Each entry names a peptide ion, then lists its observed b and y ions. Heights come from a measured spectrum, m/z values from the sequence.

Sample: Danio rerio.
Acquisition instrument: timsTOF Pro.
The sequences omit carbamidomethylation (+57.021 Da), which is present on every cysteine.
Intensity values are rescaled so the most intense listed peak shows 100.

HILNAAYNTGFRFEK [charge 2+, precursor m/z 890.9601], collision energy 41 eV
(251.150 | 75) b2+
(276.155 | 18) y2+
(364.234 | 51) b3+
(423.224 | 16) y3+
(478.277 | 88) b4+
(549.314 | 35) b5+
(579.325 | 29) y4+
(620.352 | 62) b6+
(726.393 | 36) y5+
(783.415 | 100) y6+
(884.462 | 7) y7+
(897.458 | 7) b8+
(998.505 | 72) y8+
(1161.569 | 32) y9+
(1202.595 | 8) b11+
(1232.606 | 15) y10+
(1303.643 | 22) y11+

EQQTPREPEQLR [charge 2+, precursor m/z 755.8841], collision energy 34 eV
(258.108 | 83) b2+
(386.167 | 40) b3+
(487.215 | 30) b4+
(642.357 | 37) y5+
(771.400 | 100) y6+
(869.411 | 33) b7+
(966.464 | 30) b8+
(1095.506 | 83) b9+
(1336.649 | 40) b11+

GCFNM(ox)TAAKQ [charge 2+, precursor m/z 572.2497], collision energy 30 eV
(218.059 | 50) b2+
(275.171 | 70) y2+
(346.208 | 100) y3+
(365.128 | 60) b3+
(417.246 | 79) y4+
(479.171 | 58) b4+
(518.293 | 46) y5+
(626.206 | 32) b5+
(665.329 | 41) y6+
(727.254 | 26) b6+
(779.372 | 18) y7+
(798.291 | 37) b7+
(869.328 | 11) b8+
(926.440 | 17) y8+